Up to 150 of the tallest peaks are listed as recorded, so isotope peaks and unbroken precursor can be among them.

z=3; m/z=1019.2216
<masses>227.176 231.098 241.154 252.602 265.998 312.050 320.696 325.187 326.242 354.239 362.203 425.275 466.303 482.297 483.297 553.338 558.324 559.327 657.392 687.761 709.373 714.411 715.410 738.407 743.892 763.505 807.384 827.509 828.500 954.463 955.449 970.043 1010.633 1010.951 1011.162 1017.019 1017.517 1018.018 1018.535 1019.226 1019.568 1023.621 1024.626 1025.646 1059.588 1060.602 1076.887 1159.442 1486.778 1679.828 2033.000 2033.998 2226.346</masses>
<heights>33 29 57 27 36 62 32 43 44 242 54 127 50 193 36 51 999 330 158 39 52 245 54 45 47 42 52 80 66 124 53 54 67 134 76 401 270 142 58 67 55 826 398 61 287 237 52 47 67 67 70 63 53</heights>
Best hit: [Formyl]-VIIAGAGGAAHLPGMAASMTNLPVLGVPVQSK, possible, 40%; alternatively something else, possible, 60%
Ion assignments:
  558.324 y5
  1023.621 y10
  1017.019 b22^2
  1024.626 y10 isotope
  559.327 y5 isotope
  1059.588 b12
  1017.517 b22^2 isotope
  714.411 y7
  354.239 b3
  482.297 b5
  657.392 y6
  1018.018 b22^2 2nd isotope
  425.275 b4
  827.509 y8
  2033.000 b22
  1486.778 b17
  2033.998 b22 isotope
  241.154 b2
  715.410 y7 isotope
  362.203 y3
  553.338 b6
  466.303 internal PVLGV
  743.892 b17^2
  738.407 b9
  326.242 a3
  325.187 internal NLP
  483.297 b5 isotope
  227.176 internal II

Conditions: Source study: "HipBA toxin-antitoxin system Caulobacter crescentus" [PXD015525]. Sample from Caulobacter vibrioides NA1000. The proteins had been digested by trypsin. Fragmentation by HCD; spectra measured on Q Exactive.